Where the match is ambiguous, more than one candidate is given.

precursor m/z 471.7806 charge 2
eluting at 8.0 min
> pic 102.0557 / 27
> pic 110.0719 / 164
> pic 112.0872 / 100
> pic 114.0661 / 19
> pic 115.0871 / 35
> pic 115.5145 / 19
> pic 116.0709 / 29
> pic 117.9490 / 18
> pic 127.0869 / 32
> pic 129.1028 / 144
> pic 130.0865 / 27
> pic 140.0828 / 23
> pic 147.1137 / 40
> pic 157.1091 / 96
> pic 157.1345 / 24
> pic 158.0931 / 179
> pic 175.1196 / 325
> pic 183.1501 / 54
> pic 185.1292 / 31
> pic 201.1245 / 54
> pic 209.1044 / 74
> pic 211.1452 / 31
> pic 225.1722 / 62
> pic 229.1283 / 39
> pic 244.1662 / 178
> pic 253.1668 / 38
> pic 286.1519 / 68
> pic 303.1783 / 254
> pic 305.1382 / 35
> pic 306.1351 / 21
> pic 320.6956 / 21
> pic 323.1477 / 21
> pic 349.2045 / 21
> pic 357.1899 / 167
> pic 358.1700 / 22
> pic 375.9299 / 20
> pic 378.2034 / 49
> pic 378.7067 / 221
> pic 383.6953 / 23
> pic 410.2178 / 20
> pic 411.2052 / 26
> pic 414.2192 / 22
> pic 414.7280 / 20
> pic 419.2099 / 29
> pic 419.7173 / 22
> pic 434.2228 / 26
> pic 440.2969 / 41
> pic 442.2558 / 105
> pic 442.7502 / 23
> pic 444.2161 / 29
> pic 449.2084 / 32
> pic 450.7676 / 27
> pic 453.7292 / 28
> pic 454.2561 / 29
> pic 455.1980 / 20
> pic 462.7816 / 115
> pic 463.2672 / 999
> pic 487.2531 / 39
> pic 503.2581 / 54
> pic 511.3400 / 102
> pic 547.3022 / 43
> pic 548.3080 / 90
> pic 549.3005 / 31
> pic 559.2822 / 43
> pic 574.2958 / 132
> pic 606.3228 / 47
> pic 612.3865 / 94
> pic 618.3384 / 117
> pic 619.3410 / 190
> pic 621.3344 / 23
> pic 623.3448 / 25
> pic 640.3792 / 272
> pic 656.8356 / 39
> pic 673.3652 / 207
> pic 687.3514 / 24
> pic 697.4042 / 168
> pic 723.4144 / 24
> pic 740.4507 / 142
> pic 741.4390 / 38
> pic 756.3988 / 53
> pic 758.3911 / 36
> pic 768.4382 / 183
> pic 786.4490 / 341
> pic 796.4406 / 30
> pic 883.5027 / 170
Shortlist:
#1 RLVAAEGAR (99%)
Formula: C39H71N15O12
Calculated mass: 941.5407 Da
Intensity explained: 52%
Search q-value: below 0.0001
Protein: Transcriptional regulator, TetR family (DVU_1760, Q72B76)
Residues: 13-21
Organism: Nitratidesulfovibrio vulgaris
Precursor neutral mass: 941.547 Da
Interpreted peaks:
immonium E 102.0557
immonium R-NH3 112.0872
y1-H2O 157.1091
y1-NH3 158.0931
y1 175.1196
y2-NH3 229.1283
b2-NH3 253.1668
y3-NH3 286.1519
y3 303.1783
b6²⁺ 320.6956
b7²⁺ 349.2045
b4 440.2969
precursor-NH3²⁺ 463.2672
y5 503.2581
b5 511.3400
y6 574.2958
a6 612.3865
b6 640.3792
y7 673.3652
b7 697.4042
b8 768.4382
y8 786.4490

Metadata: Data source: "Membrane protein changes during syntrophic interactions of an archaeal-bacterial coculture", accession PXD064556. The study covers Nitratidesulfovibrio vulgaris str. Hildenborough and Methanococcus maripaludis S2. Sample conditions: material: whole cells; medium: CCMA medium, anaerobic, 37 °C; time: stationary phase. The proteins had been digested by trypsin. Fragment spectra were generated by HCD and measured on Orbitrap Exploris 480.